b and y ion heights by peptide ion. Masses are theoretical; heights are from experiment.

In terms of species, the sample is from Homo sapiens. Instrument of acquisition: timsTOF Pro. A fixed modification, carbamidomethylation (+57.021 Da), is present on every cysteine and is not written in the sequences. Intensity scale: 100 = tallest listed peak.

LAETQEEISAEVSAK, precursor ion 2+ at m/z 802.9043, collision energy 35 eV
(305.182 26%) <y3>;(314.171 62%) <b3>;(415.219 61%) <b4>;(533.293 100%) <y5>;(543.277 35%) <b5>
(672.320 34%) <b6>;(691.362 36%) <y7>;(801.362 62%) <b7>;(804.446 45%) <y8>;(914.447 65%) <b8>
(933.489 41%) <y9>;(1062.531 25%) <y10>;(1190.590 68%) <y11>

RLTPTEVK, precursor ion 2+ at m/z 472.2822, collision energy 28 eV
(246.181 60%) <y2>;(371.240 42%) <b3>;(375.224 34%) <y3>;(569.341 42%) <b5>;(674.372 22%) <y6>
(698.383 100%) <b6>;(797.452 29%) <b7>

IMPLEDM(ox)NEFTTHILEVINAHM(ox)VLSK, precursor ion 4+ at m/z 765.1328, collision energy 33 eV
(342.185 17%) <b3>;(446.297 36%) <y4>;(514.781 41%) <y9²⁺>;(564.316 57%) <y10²⁺>;(801.429 100%) <y7>
(915.472 24%) <y8>

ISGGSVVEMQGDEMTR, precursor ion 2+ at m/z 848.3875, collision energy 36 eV
(258.145 50%) <b3>;(276.167 28%) <y2>;(402.198 39%) <b5>;(407.207 30%) <y3>;(501.267 62%) <b6>
(536.250 35%) <y4>;(600.335 41%) <b7>;(708.298 100%) <y6>;(729.378 23%) <b8>;(836.357 37%) <y7>
(860.418 22%) <b9>;(967.397 36%) <y8>;(988.477 35%) <b10>;(1096.440 36%) <y9>;(1195.508 36%) <y10>
(1294.577 25%) <y11>;(1381.609 39%) <y12>;(1495.652 24%) <y14>

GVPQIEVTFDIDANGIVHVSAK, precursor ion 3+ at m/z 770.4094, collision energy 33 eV
(305.182 49%) <y3>;(404.250 65%) <y4>;(405.745 71%) <y8²⁺>;(462.767 89%) <y9²⁺>;(495.293 80%) <b5>
(541.309 100%) <y5>;(640.378 59%) <y6>;(723.404 23%) <b7>;(743.388 71%) <y14²⁺>;(753.462 35%) <y7>
(793.912 37%) <y15²⁺>;(810.483 53%) <y8>;(824.451 29%) <b8>;(843.446 54%) <y16²⁺>;(907.968 47%) <y17²⁺>
(924.526 47%) <y9>;(964.510 45%) <y18²⁺>;(1028.539 43%) <y19²⁺>;(1077.066 13%) <y20²⁺>;(1110.590 22%) <y11>

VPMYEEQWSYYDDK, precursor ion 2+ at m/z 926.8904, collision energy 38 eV
(262.140 39%) <y2>;(377.167 51%) <y3>;(540.230 45%) <y4>;(620.275 47%) <b5>;(703.293 69%) <y5>
(790.325 34%) <y6>;(877.376 28%) <b7>;(976.405 29%) <y7>;(1063.455 100%) <b8>